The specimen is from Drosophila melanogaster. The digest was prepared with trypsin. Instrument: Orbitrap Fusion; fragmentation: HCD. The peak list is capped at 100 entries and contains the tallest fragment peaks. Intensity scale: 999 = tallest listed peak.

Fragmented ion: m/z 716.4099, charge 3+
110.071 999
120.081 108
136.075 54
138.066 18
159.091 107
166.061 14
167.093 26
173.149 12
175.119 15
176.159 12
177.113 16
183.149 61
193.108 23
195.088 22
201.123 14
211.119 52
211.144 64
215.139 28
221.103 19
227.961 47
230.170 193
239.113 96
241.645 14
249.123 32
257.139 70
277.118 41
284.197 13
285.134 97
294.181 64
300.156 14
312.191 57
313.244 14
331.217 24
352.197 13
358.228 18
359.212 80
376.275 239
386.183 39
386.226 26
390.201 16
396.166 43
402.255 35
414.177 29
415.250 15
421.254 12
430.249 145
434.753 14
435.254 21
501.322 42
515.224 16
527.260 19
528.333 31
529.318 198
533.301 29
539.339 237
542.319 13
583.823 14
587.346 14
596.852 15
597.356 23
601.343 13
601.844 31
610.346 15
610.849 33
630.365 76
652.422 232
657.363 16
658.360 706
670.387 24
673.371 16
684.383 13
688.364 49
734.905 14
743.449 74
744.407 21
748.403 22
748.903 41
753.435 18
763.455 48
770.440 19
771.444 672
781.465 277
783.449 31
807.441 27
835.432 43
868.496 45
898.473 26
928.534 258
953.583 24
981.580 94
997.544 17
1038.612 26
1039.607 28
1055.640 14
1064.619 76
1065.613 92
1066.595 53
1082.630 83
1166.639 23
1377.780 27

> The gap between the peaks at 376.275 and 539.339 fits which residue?
Gap: 163.064 | Match: tyrosine (Y) | Residue mass: 163.063

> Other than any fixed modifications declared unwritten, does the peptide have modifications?
Affirmative: a TMT 6/10/11-plex tag on the N-terminus and a TMT 6/10/11-plex tag on K14.

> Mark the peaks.
m/z 376.275: y1 +K[TMT6plex]
m/z 539.339: y2 +Y
m/z 652.422: y3 +L
m/z 781.465: y4 +E
m/z 928.534: y5 +F
m/z 533.301: y6 2+ +H
m/z 1166.639: y7 +T
m/z 583.823: y7 2+
m/z 359.212: b1 +[TMT6plex]-E
m/z 430.249: b2 +A
m/z 529.318: b3 +V
m/z 658.360: b4 +E
m/z 771.444: b5 +L
m/z 868.496: b6 +P
m/z 981.580: b7 +L
m/z 1082.630: b8 +T
m/z 610.346: b9 2+ +H
m/z 748.403: b11 2+ +FE
m/z 763.455: y4-H2O
m/z 753.435: b5-H2O
m/z 1064.619: b8-H2O
m/z 601.343: b9-H2O 2+
m/z 331.217: a1
m/z 402.255: a2
m/z 501.322: a3
m/z 630.365: a4
m/z 743.449: a5
m/z 953.583: a7
m/z 183.149: int LP-CO
m/z 211.119: int TH-CO
m/z 211.144: int LP
m/z 215.139: int LT
m/z 221.103: int TH-H2O
m/z 239.113: int TH
m/z 249.123: int FE-CO
m/z 257.139: int HF-CO
m/z 277.118: int FE
m/z 285.134: int HF
m/z 294.181: int PLT-H2O
m/z 300.156: int AVE
m/z 312.191: int PLT
m/z 352.197: int LTH
m/z 386.183: int THF
m/z 390.201: int FEL
m/z 396.166: int HFE-H2O
m/z 414.177: int HFE
m/z 515.224: int THFE
m/z 527.260: int HFEL
m/z 110.071: immonium H
m/z 120.081: immonium F
m/z 136.075: immonium Y
m/z 230.170: cleaved tag
m/z 1065.613: b8-H2O M+1

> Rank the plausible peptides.
[TMT6plex]-EAVELPLTHFELYK[TMT6plex]
Chance of being right: 99%

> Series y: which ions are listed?
y1, y2, y3, y4, y5, y6 and y7.

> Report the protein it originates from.
26S proteasome regulatory subunit 6B (CG16916, E1UIA5), residues 174 to 187 (not unique: other genes encoding it, 1).

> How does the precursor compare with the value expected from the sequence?
Referenced to the computed m/z of 716.4099, the error is -0.1 ppm.

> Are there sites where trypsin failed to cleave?
There are none.